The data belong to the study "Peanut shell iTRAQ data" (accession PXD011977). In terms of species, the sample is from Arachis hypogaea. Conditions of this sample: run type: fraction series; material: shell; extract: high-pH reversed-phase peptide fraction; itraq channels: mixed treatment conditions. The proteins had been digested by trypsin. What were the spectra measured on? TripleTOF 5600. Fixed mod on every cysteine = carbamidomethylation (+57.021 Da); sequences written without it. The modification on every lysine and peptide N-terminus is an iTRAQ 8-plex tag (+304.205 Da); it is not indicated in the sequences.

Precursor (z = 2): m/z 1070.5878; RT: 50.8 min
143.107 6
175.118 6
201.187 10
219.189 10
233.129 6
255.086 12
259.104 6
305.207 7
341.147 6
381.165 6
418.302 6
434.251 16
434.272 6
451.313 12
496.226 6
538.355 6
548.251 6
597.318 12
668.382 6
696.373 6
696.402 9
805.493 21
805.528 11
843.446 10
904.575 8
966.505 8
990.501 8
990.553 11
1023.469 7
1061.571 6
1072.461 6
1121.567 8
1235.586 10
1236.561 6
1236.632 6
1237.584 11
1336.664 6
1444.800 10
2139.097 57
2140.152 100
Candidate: EYVFFMDVPGLSK 0.99
Modifications: only the fixed ones | Chemical formula: C87[13C]14H154N20[15N]2O26S | Cleavages seen: 10 of 12 | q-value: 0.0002 | Observed mass: 2139.161 Da | Stretches of unproven order: P9-L11
Peak identities:
143.107 6 n/a
175.118 6 n/a
201.187 10 n/a
219.189 10 n/a
233.129 6 n/a
255.086 12 n/a
259.104 6 n/a
305.207 7 n/a
341.147 6 n/a
381.165 6 n/a
418.302 6 n/a
434.251 16 b1
434.272 6 n/a
451.313 12 y1
496.226 6 n/a
538.355 6 y2
548.251 6 n/a
597.318 12 b2
668.382 6 a3
696.373 6 b3
696.402 9 n/a
805.493 21 y5
805.528 11 n/a
843.446 10 b4
904.575 8 y6
966.505 8 n/a
990.501 8 b5
990.553 11 n/a
1023.469 7 n/a
1061.571 6 precursor-H2O++
1072.461 6 n/a
1121.567 8 b6
1235.586 10 n/a
1236.561 6 b7
1236.632 6 n/a
1237.584 11 n/a
1336.664 6 n/a
1444.800 10 y10
2139.097 57 n/a
2140.152 100 precursor